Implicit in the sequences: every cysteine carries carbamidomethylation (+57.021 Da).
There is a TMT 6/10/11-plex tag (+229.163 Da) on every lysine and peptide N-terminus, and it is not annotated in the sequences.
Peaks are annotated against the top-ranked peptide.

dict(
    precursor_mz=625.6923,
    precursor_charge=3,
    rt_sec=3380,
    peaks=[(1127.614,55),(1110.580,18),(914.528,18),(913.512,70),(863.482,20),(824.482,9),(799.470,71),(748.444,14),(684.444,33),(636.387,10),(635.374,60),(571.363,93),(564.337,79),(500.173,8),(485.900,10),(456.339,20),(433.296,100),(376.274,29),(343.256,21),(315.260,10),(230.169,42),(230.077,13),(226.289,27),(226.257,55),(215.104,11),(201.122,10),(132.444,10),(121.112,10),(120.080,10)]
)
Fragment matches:
433.296,y2+
571.363,b3+
564.337,y3+
799.470,b5+
913.512,b6+
635.374,y4+
1127.614,b8+
230.169,whole tag
684.444,b4+
376.274,y1+
343.256,b1+
456.339,b2+
863.482,y6+
1110.580,b8-NH3+
748.444,y5+
230.077,internal DN
215.104,internal VD
315.260,a1+
ID: ILDIDNVDLAMGK (0.99)
Mods: only the fixed ones
Elemental formula: C77[13C]8H145N17[15N]2O25S
Calculated monoisotopic mass: 1874.0589 Da
Precursor error: -2.0 ppm
Matched intensity: 81%
Backbone bonds with an ion: 12 of 12
Order not fixed by the main ion series: none

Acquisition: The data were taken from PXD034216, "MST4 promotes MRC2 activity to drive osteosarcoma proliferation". Sample species: Homo sapiens. Sample details: strain: SaOS-2; material: osteosarcoma cells; tmt mix: MST4 overexpression and empty vector control, three replicates each. Cleavage enzyme: trypsin. Tandem mass spectra were obtained on Orbitrap Fusion by means of HCD fragmentation.